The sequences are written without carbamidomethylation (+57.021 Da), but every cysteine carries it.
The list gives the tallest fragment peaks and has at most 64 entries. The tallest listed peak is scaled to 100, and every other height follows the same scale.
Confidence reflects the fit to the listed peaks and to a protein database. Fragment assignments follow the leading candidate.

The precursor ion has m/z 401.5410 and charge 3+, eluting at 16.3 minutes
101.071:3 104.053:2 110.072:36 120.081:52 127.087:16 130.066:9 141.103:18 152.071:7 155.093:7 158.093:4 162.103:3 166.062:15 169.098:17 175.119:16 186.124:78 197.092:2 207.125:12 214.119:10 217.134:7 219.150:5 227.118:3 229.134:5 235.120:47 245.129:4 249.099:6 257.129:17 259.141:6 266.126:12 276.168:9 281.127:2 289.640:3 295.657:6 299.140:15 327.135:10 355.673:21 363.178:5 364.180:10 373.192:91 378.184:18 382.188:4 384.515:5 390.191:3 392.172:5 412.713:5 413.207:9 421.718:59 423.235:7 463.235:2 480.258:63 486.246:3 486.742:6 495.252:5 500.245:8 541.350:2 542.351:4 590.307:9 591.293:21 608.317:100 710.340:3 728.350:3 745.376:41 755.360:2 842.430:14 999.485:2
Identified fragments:
* 175.12 = y1
* 276.17 = y2
* 423.24 = y3
* 480.26 = y4
* 608.32 = y5
* 745.38 = y6
* 373.19 = y6²⁺
* 842.43 = y7
* 421.72 = y7²⁺
* 495.25 = y8²⁺
* 214.12 = b2
* 158.09 = y1-NH3
* 259.14 = y2-NH3
* 463.24 = y4-NH3
* 590.31 = y5-H2O
* 591.29 = y5-NH3
* 295.66 = y5-H2O²⁺
* 728.35 = y6-NH3
* 412.71 = y7-H2O²⁺
* 413.21 = y7-NH3²⁺
* 486.25 = y8-H2O²⁺
* 486.74 = y8-NH3²⁺
* 197.09 = b2-NH3
* 289.64 = b5-NH3²⁺
* 186.12 = a2
* 207.13 = internal PH-CO
* 217.13 = internal FP-CO
* 235.12 = internal PH
* 245.13 = internal FP
* 266.13 = internal HQ
* 363.18 = internal PHQ
* 382.19 = internal FPH
* 101.07 = imm(Q)
* 110.07 = imm(H)
* 120.08 = imm(F)
Putative peptide: NVFPHQGFTR, probability 99%
Theoretical neutral mass: 1201.5992 Da
Share of listed intensity explained: 76%
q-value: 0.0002
Source protein: DUF3634 domain-containing protein (VC_1480, Q9KS03)
Residues: 92-101
Species: Vibrio cholerae
Precursor neutral mass: 1201.601 Da
Stretches of unproven order: N1-V2

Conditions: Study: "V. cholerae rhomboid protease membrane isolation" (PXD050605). Sampled organism(s): Vibrio cholerae O1 biovar El Tor str. N16961. Conditions of this sample: strain: N16961; material: membrane fraction; fraction: gel band 10. The enzyme used for digestion was trypsin. The instrument in this experiment was Orbitrap Fusion Lumos.